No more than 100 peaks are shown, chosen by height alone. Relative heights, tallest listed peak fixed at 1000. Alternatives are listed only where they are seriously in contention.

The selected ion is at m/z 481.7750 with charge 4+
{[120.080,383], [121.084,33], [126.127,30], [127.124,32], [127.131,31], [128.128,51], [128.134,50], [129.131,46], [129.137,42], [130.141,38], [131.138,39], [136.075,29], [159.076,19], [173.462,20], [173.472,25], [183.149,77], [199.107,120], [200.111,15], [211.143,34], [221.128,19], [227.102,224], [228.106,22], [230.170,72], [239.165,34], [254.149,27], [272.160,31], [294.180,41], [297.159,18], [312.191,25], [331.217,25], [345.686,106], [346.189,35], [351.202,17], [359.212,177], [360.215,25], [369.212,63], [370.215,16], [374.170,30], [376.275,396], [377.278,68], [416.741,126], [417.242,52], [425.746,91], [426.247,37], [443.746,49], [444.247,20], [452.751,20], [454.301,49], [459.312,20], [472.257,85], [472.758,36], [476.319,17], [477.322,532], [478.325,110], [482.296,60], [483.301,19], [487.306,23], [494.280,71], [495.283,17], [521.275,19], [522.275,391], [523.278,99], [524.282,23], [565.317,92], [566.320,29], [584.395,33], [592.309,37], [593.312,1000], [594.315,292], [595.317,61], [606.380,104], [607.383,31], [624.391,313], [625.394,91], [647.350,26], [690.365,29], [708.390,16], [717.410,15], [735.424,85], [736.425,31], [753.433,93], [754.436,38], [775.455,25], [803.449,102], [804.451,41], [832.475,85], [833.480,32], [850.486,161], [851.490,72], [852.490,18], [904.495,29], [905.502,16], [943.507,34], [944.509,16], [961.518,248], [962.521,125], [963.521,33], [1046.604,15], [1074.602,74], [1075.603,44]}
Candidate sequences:
- [+229.1629]-EYAPITGLPEFTK[+229.1629] (99%)
PTMs: a TMT 6/10/11-plex tag on the N-terminus and a TMT 6/10/11-plex tag on K13; Calculated mass: 1923.0759 Da; Mass error: -2.6 ppm; Explained intensity: 92%; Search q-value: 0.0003; Source protein: Aspartate aminotransferase (CTHT_0000600, G0RYU4); Protein positions: 88-100; Order not fixed by the main ion series: none
What each peak is: 376.275 = y1+; 477.322 = y2+; 239.165 = y2++; 624.391 = y3+; 753.433 = y4+; 850.486 = y5+; 425.746 = y5++; 359.212 = b1+; 522.275 = b2+; 593.312 = b3+; 690.365 = b4+; 803.449 = b5+; 904.495 = b6+; 961.518 = b7+; 1074.602 = b8+; 459.312 = y2-H2O+; 606.380 = y3-H2O+; 735.424 = y4-H2O+; 832.475 = y5-H2O+; 416.741 = y5-H2O++; 943.507 = b7-H2O+; 331.217 = a1+; 494.280 = a2+; 565.317 = a3+; 775.455 = a5+; 1046.604 = a8+; 159.076 = internal TG; 183.149 = internal PI-CO; 199.107 = internal PE-CO; 211.143 = internal PI; 227.102 = internal PE; 254.149 = internal ITG-H2O; 272.160 = internal ITG; 294.180 = internal PIT-H2O; 312.191 = internal PIT; 369.212 = internal PITG; 374.170 = internal PEF; 482.296 = internal PITGL; 120.080 = Imm-F; 136.075 = Imm-Y; 230.170 = whole tag; 126.127 = reporter ion; 127.124 = reporter ion; 127.131 = reporter ion; 128.128 = reporter ion; 128.134 = reporter ion; 129.131 = reporter ion; 129.137 = reporter ion; 130.141 = reporter ion; 131.138 = reporter ion; 121.084 = Imm-F isotope; 200.111 = internal PE-CO isotope; 228.106 = internal PE isotope; 360.215 = b1+ isotope; 370.215 = internal PITG isotope; 377.278 = y1+ isotope; 417.242 = y5-H2O++ isotope; 426.247 = y5++ isotope; 478.325 = y2+ isotope; 483.301 = internal PITGL isotope; 495.283 = a2+ isotope; 523.278 = b2+ isotope; 524.282 = b2+ 2nd isotope; 566.320 = a3+ isotope; 594.315 = b3+ isotope; 595.317 = b3+ 2nd isotope; 607.383 = y3-H2O+ isotope; 625.394 = y3+ isotope; 736.425 = y4-H2O+ isotope; 754.436 = y4+ isotope; 804.451 = b5+ isotope; 833.480 = y5-H2O+ isotope; 851.490 = y5+ isotope; 852.490 = y5+ 2nd isotope; 905.502 = b6+ isotope; 944.509 = b7-H2O+ isotope; 962.521 = b7+ isotope; 963.521 = b7+ 2nd isotope; 1075.603 = b8+ isotope

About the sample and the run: Species: Thermochaetoides thermophila. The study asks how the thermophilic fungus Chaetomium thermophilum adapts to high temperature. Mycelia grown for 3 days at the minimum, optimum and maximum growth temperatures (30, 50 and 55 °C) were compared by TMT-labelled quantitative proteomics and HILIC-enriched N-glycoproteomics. Sample conditions: strain: CGMCC 3.17990; material: mycelium; medium: CCM medium; time: 3 days growth; temperature: 30, 50 and 55 °C mixed in one TMT set; fraction: 6. Proteolytic enzyme: trypsin. Measured on Q Exactive Plus (HCD).